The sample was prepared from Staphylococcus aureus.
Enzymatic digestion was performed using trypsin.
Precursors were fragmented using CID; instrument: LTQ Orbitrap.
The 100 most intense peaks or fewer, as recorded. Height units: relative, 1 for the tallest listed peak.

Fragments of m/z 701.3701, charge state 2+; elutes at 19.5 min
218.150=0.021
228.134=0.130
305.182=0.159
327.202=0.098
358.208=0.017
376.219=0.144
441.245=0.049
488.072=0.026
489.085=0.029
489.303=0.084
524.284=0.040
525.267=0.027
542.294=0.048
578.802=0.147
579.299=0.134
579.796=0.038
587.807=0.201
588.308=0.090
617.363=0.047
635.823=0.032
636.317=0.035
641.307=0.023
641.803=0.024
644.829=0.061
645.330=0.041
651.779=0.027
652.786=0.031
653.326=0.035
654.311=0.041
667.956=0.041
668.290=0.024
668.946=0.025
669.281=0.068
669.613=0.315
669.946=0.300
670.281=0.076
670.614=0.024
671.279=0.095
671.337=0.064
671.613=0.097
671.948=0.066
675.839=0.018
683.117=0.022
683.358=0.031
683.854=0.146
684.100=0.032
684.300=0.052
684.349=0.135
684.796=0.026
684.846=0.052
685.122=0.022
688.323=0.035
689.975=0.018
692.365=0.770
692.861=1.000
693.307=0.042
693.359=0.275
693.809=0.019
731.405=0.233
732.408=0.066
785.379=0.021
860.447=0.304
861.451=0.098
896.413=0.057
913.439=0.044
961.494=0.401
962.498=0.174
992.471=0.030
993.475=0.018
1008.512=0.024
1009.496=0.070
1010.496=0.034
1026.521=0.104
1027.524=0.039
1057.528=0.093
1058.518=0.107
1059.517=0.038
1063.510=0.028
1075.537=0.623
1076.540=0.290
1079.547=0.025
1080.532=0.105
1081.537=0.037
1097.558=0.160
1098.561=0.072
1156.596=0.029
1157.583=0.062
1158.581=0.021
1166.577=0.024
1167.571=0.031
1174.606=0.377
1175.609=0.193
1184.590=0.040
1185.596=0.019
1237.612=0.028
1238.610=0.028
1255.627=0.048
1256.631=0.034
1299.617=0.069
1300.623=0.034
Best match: INVNTENQIASAK (prob. 0.99)
PTMs: none
Formula: C58H100N18O22
Mass error: -0.2 ppm
Share of listed intensity explained: 79%
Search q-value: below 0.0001
Source protein: Fructose-bisphosphate aldolase (fba, P67477)
Location: 230-242
Taxon: Staphylococcus aureus
Observed mass: 1400.726 Da
Peak assignments:
ion	m/z
y2	218.150
y3	305.182
y4	376.219
y5	489.303
y6	617.363
y7	731.405
y8	860.447
y9	961.494
y10	1075.537
y11	1174.606
y11++	587.807
y12++	644.829
b2	228.134
b3	327.202
b4	441.245
b5	542.294
b6	671.337
b7	785.379
b8	913.439
b9	1026.521
b10	1097.558
b11	1184.590
b12	1255.627
y4-H2O	358.208
y10-H2O	1057.528
y10-NH3	1058.518
y11-H2O	1156.596
y11-NH3	1157.583
y11-H2O++	578.802
y12-H2O++	635.823
y12-NH3++	636.317
b5-H2O	524.284
b5-NH3	525.267
b6-H2O	653.326
b6-NH3	654.311
b8-NH3	896.413
b9-H2O	1008.512
b9-NH3	1009.496
b10-H2O	1079.547
b10-NH3	1080.532
b11-H2O	1166.577
b11-NH3	1167.571
b12-H2O	1237.612
b12-NH3	1238.610
precursor-H2O++	692.365
precursor-NH3++	692.861
y11-H2O++ isotope	579.299
y11-H2O++ 2nd isotope	579.796
y11++ isotope	588.308
y12++ isotope	645.330
precursor-NH3++ isotope	693.359
y7 isotope	732.408
y8 isotope	861.451
y9 isotope	962.498
b9-NH3 isotope	1010.496
b9 isotope	1027.524
y10-NH3 isotope	1059.517
y10 isotope	1076.540
b10-NH3 isotope	1081.537
b10 isotope	1098.561
y11-NH3 isotope	1158.581
y11 isotope	1175.609
b11 isotope	1185.596
b12 isotope	1256.631